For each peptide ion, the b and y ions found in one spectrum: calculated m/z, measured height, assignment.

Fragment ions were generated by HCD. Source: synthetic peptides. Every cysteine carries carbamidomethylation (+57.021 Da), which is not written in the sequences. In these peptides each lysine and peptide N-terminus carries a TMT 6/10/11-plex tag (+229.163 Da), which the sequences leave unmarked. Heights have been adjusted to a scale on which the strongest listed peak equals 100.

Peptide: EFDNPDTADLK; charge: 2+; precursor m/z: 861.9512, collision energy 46
359.213 Th, 88 (b1)
376.276 Th, 43 (y1)
489.360 Th, 56 (y2)
506.281 Th, 23 (b2)
604.387 Th, 11 (y3)
621.308 Th, 100 (b3)
675.424 Th, 7 (y4)
735.351 Th, 25 (b4)
776.472 Th, 9 (y5)
832.404 Th, 4 (b5)
891.498 Th, 2 (y6)
947.431 Th, 11 (b6)
988.551 Th, 4 (y7)
1048.479 Th, 1 (b7)
1234.542 Th, 2 (b9)

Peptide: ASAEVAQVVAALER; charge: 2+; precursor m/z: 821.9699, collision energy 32
175.119 Th, 100 (y1)
301.207 Th, 100 (b1)
388.239 Th, 33 (b2)
459.276 Th, 33 (b3)
588.319 Th, 67 (b4)
687.387 Th, 67 (b5)
758.425 Th, 33 (b6)
886.483 Th, 33 (b7)
956.552 Th, 33 (y9)

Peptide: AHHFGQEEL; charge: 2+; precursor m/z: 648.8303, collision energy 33
132.102 Th, 8 (y1)
301.207 Th, 14 (b1)
361.700 Th, 20 (b4^2)
390.211 Th, 23 (b5^2)
438.266 Th, 54 (b2)
454.240 Th, 63 (b6^2)
518.762 Th, 94 (b7^2)
575.325 Th, 55 (b3)
583.283 Th, 100 (b8^2)
722.394 Th, 30 (b4)
779.415 Th, 12 (b5)
859.394 Th, 10 (y7)
907.474 Th, 6 (b6)
1036.516 Th, 5 (b7)

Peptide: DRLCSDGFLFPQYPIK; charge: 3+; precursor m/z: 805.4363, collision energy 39
293.710 Th, 10 (y3^2)
345.197 Th, 3 (b1)
375.242 Th, 1 (y4^2)
376.276 Th, 45 (y1)
487.797 Th, 3 (y6^2)
488.740 Th, 27 (b6^2)
489.360 Th, 13 (y2)
501.298 Th, 1 (b2)
517.250 Th, 14 (b7^2)
586.413 Th, 100 (y3)
590.785 Th, 41 (b8^2)
647.327 Th, 34 (b9^2)
720.861 Th, 13 (b10^2)
749.476 Th, 27 (y4)
769.387 Th, 2 (b11^2)
833.416 Th, 3 (b12^2)
877.534 Th, 3 (y5)
974.587 Th, 12 (y6)
976.472 Th, 11 (b6)
1033.493 Th, 3 (b7)
1180.562 Th, 7 (b8)
1293.646 Th, 5 (b9)
1440.714 Th, 3 (b10)

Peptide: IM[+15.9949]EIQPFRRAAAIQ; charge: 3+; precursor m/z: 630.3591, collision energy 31
147.076 Th, 100 (y1)
260.160 Th, 21 (y2)
343.254 Th, 24 (b1)
393.241 Th, 3 (y7^2)
473.272 Th, 6 (y5)
490.290 Th, 7 (b2)
515.301 Th, 15 (y9^2)
579.331 Th, 4 (y10^2)
619.332 Th, 49 (b3)
629.373 Th, 7 (y6)
635.873 Th, 94 (y11^2)
700.394 Th, 7 (y12^2)
732.416 Th, 11 (b4)
773.912 Th, 5 (y13^2)
815.458 Th, 3 (b12^2)
860.475 Th, 9 (b5)

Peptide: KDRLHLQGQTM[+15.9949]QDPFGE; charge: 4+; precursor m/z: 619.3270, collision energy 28
148.060 Th, 10 (y1)
205.082 Th, 15 (y2)
351.731 Th, 2 (b2^2)
352.150 Th, 3 (y3)
449.203 Th, 21 (y4)
450.619 Th, 1 (b7^3)
512.312 Th, 7 (b9^3)
545.995 Th, 8 (b10^3)
554.853 Th, 2 (b5^2)
564.230 Th, 2 (y5)
595.006 Th, 17 (b11^3)
611.395 Th, 2 (b6^2)
637.693 Th, 11 (b12^3)
675.424 Th, 4 (b7^2)
676.035 Th, 100 (b13^3)
703.935 Th, 1 (b8^2)
708.386 Th, 5 (b14^3)
757.409 Th, 3 (b15^3)
767.965 Th, 3 (b9^2)
818.488 Th, 2 (b10^2)
892.006 Th, 2 (b11^2)
1013.549 Th, 4 (b13^2)

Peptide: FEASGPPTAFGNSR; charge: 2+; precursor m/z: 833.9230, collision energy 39
175.119 Th, 30 (y1)
262.151 Th, 13 (y2)
376.194 Th, 4 (y3)
377.239 Th, 62 (b1)
433.215 Th, 16 (y4)
473.741 Th, 4 (y9^2)
506.281 Th, 100 (b2)
577.318 Th, 47 (b3)
580.284 Th, 15 (y5)
581.286 Th, 2 (y12^2)
651.321 Th, 13 (y6)
664.350 Th, 49 (b4)
721.372 Th, 91 (b5)
752.369 Th, 5 (y7)
818.425 Th, 12 (b6)
849.421 Th, 14 (y8)
946.474 Th, 33 (y9)
1003.496 Th, 30 (y10)
1016.525 Th, 12 (b8)
1087.562 Th, 13 (b9)
1090.528 Th, 34 (y11)
1161.565 Th, 40 (y12)
1234.631 Th, 5 (b10)
1290.607 Th, 26 (y13)

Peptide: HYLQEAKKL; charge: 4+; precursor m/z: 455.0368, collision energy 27
132.102 Th, 1 (y1)
184.118 Th, 1 (b1^2)
265.650 Th, 13 (b2^2)
322.192 Th, 12 (b3^2)
367.229 Th, 36 (b1)
386.221 Th, 10 (b4^2)
392.257 Th, 1 (y6^3)
423.812 Th, 10 (y3^2)
429.952 Th, 1 (y7^3)
443.596 Th, 1 (b7^3)
459.331 Th, 33 (y4^2)
489.360 Th, 6 (y2)
523.852 Th, 75 (y5^2)
530.292 Th, 46 (b2)
587.882 Th, 100 (y6^2)
643.377 Th, 19 (b3)
644.424 Th, 10 (y7^2)
771.435 Th, 1 (b4)

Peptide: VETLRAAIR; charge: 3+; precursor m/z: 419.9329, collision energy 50
175.119 Th, 100 (y1)
288.203 Th, 10 (y2)
329.239 Th, 65 (b1)
350.235 Th, 2 (y6^2)
359.240 Th, 14 (y3)
400.759 Th, 6 (y7^2)
414.761 Th, 18 (b5^2)
430.277 Th, 53 (y4)
450.279 Th, 2 (b6^2)
458.281 Th, 73 (b2)
559.329 Th, 23 (b3)
672.413 Th, 6 (b4)

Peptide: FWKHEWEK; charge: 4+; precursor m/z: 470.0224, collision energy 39
353.216 Th, 9 (b4^3)
376.276 Th, 37 (y1)
377.239 Th, 8 (b1)
396.231 Th, 7 (b5^3)
458.257 Th, 2 (b6^3)
460.792 Th, 100 (b3^2)
479.253 Th, 2 (y5^2)
501.271 Th, 2 (b7^3)
505.318 Th, 43 (y2)
529.321 Th, 35 (b4^2)
563.318 Th, 5 (b2)
593.842 Th, 15 (b5^2)
686.882 Th, 1 (b6^2)
691.398 Th, 16 (y3)
820.440 Th, 4 (y4)

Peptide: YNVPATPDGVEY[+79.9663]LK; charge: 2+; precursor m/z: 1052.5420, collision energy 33
376.276 Th, 36 (y1)
393.234 Th, 15 (b1)
489.360 Th, 8 (y2)
507.276 Th, 52 (b2)
606.345 Th, 100 (b3)
732.389 Th, 8 (y3)
749.873 Th, 5 (y11^2)
774.435 Th, 14 (b5)
861.432 Th, 4 (y4)
875.482 Th, 28 (b6)
1017.522 Th, 41 (y6)
1087.562 Th, 19 (b8)
1229.602 Th, 30 (y8)
1243.652 Th, 3 (b10)
1330.649 Th, 6 (y9)
1498.739 Th, 45 (y11)

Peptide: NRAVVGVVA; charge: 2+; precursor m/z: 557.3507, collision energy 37
189.123 Th, 30 (y2)
335.714 Th, 8 (b4^2)
344.213 Th, 1 (b1)
385.248 Th, 10 (b5^2)
385.748 Th, 3 (y8^2)
413.758 Th, 71 (b6^2)
463.293 Th, 100 (b7^2)
500.314 Th, 3 (b2)
512.827 Th, 42 (b8^2)
571.351 Th, 1 (b3)
670.420 Th, 4 (b4)
769.488 Th, 4 (b5)
770.488 Th, 2 (y8)
826.510 Th, 26 (b6)
925.578 Th, 25 (b7)

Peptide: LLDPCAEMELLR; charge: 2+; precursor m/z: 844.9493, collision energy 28
175.119 Th, 15 (y1)
288.203 Th, 2 (y2)
343.254 Th, 24 (b1)
401.287 Th, 7 (y3)
456.338 Th, 14 (b2)
530.330 Th, 1 (y4)
571.365 Th, 100 (b3)
661.370 Th, 7 (y5)
790.413 Th, 2 (y6)
828.449 Th, 3 (b5)
861.450 Th, 2 (y7)
899.486 Th, 3 (b6)
1021.481 Th, 1 (y8)
1028.528 Th, 9 (b7)
1118.533 Th, 85 (y9)
1159.569 Th, 2 (b8)
1233.560 Th, 8 (y10)
1288.611 Th, 6 (b9)
1346.644 Th, 8 (y11)
1401.696 Th, 3 (b10)
1514.780 Th, 3 (b11)

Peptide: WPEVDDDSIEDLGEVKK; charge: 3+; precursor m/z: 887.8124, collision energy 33
376.276 Th, 27 (y1)
416.250 Th, 100 (b1)
416.805 Th, 18 (y3^2)
509.837 Th, 20 (y5^2)
566.379 Th, 66 (y6^2)
623.892 Th, 16 (y7^2)
642.345 Th, 10 (b3)
733.534 Th, 16 (y2)
741.413 Th, 6 (b4)
788.472 Th, 28 (y10^2)
832.602 Th, 7 (y3)
845.985 Th, 9 (y11^2)
856.440 Th, 24 (b5)
903.498 Th, 7 (y12^2)
1010.546 Th, 8 (y14^2)
1018.666 Th, 30 (y5)
1086.494 Th, 16 (b7)
1123.594 Th, 54 (y16^2)
1173.526 Th, 9 (b8)
1375.820 Th, 9 (y8)
1530.680 Th, 8 (b11)